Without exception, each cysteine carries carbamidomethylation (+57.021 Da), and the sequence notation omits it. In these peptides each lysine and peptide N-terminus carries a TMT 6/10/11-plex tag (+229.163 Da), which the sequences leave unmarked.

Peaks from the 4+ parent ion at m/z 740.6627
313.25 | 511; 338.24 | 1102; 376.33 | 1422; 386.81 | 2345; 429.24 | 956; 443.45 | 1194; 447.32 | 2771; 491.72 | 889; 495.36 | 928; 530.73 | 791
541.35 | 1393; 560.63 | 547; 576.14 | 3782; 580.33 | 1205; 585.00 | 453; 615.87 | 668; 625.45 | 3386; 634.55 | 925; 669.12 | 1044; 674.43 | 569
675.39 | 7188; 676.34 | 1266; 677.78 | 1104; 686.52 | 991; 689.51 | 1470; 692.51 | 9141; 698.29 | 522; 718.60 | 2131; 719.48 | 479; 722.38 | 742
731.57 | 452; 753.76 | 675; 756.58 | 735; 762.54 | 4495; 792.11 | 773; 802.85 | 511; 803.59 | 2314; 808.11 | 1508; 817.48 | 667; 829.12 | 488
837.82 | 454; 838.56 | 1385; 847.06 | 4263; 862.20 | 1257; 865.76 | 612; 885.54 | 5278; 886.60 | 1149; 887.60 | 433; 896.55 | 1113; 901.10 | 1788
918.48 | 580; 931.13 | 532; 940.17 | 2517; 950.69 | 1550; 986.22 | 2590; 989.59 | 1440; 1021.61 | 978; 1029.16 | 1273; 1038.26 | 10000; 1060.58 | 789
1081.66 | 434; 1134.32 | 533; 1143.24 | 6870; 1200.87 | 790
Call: none found

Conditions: Sample species: Rattus norvegicus. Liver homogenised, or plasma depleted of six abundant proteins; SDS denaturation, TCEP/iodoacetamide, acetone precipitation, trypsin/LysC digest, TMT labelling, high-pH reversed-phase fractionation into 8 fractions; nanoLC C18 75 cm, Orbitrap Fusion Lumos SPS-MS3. The sample: strain: Han Wistar (RjHan:WI); time: 12 weeks on diet; diet: CDAA and CSAA animals mixed in one TMT plex. Cleaved with trypsin. MS2 spectra: CID, acquired on Orbitrap Fusion Lumos. Fragment tolerance: 0.5 m/z.